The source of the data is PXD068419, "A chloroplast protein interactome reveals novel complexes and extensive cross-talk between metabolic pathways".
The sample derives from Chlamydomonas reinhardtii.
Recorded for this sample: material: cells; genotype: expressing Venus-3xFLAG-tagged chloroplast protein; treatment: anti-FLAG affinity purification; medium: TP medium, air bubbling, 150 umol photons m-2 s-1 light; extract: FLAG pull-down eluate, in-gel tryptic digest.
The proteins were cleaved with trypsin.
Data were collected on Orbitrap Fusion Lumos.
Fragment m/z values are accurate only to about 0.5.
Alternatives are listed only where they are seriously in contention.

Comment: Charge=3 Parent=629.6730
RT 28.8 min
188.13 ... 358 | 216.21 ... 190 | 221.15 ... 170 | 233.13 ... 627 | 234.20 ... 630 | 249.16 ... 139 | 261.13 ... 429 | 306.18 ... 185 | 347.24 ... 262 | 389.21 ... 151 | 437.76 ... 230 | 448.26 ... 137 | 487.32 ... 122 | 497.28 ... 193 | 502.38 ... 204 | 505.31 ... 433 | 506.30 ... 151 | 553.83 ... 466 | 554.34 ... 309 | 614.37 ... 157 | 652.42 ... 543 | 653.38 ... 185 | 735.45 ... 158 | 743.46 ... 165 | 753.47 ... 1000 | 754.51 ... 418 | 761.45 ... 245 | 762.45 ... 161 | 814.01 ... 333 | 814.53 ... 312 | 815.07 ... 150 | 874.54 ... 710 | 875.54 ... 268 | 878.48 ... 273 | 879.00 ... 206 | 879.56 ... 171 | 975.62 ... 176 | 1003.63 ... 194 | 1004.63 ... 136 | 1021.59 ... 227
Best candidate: METLRKDFITFGTLSK
Match confidence: near certain
PTMs: none
Formula: C85H139N21O25S
Monoisotopic mass: 1885.9972 Da
Backbone bonds with an ion: 10 of 15
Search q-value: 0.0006
Protein's organism: Chlamydomonas reinhardtii
Stretches of unproven order: T3-D7, S15-K16
Identified fragments: y2-H2O = 216.21, a2 = 233.13, y2 = 234.20, b2 = 261.13, y3 = 347.24, b7++ = 437.76, y4 = 448.26, y5-H2O = 487.32, b8-H2O++ = 502.38, y5 = 505.31, y5 M+1 = 506.30, b5-NH3 = 614.37, y6 = 652.42, y6 M+1 = 653.38, y7-H2O = 735.45, y7 = 753.47, y7 M+1 = 754.51, y14++ = 814.01, b7 = 874.54, b7 M+1 = 875.54, y15++ = 878.48, b8 = 1021.59